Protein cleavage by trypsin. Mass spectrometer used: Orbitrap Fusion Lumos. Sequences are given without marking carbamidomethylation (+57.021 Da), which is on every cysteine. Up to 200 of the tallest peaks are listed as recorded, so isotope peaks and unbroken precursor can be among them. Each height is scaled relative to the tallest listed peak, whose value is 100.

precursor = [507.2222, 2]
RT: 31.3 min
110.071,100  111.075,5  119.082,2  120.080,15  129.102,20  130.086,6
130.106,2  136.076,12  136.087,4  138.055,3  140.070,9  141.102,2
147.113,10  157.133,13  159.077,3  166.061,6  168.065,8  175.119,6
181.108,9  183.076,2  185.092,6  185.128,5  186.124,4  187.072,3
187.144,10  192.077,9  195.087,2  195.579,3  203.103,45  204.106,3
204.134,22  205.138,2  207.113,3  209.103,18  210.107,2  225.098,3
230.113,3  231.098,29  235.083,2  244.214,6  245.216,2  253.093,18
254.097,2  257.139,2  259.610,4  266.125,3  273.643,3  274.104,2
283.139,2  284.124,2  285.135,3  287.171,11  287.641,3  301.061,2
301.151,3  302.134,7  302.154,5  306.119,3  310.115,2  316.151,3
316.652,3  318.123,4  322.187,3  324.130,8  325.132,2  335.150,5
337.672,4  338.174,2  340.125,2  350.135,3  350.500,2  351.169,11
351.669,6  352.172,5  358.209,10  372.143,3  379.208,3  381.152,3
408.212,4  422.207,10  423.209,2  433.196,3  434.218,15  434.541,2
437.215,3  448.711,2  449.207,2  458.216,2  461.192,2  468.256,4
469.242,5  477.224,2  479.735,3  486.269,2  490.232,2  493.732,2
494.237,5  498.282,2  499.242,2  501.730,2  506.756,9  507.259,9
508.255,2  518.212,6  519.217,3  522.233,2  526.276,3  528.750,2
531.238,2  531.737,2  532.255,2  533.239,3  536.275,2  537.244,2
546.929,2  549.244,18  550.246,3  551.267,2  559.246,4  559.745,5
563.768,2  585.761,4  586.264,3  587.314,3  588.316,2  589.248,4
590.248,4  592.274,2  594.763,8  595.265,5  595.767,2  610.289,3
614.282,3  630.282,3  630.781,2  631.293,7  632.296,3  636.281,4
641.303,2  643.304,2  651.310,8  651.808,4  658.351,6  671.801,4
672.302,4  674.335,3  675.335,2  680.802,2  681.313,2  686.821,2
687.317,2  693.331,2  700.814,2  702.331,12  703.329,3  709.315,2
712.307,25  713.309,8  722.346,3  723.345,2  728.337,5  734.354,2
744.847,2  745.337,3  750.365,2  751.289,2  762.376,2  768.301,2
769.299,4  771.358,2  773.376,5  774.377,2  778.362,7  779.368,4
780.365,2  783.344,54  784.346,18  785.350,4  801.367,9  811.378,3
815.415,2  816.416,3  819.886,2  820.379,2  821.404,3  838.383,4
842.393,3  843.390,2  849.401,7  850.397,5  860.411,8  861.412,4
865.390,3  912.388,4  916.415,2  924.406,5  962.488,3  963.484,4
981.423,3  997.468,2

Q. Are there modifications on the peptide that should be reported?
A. Modifications to report: none.

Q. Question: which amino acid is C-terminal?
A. Arginine (R).

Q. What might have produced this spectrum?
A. TEAYDVCR
P(correct): 99%

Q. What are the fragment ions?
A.
* 136.08 = Y immonium
* 175.12 = y1
* 203.10 = a2
* 204.11 = a2 M+1
* 231.10 = b2
* 284.12 = b3-H2O
* 302.13 = b3
* 318.12 = y2-NH3
* 335.15 = y2
* 350.14 = int AYD
* 434.22 = y3
* 531.24 = y4-H2O
* 549.24 = y4
* 550.25 = y4 M+1
* 712.31 = y5
* 713.31 = y5 M+1
* 783.34 = y6
* 784.35 = y6 M+1
* 785.35 = y6 M+2
* 912.39 = y7
Likely interfering peptide: IAHDHGALFHSDATQAM[+15.9949]GK, 4+, precursor 506.49. Ions: y1 147.11, b2 185.13, y2 204.13, b3 322.19, y3 351.17, y4 422.21, b4 437.22, b6 631.29, y6 651.31, b7 702.33, y7 722.35, b8 815.42, y9 924.41, b9 962.49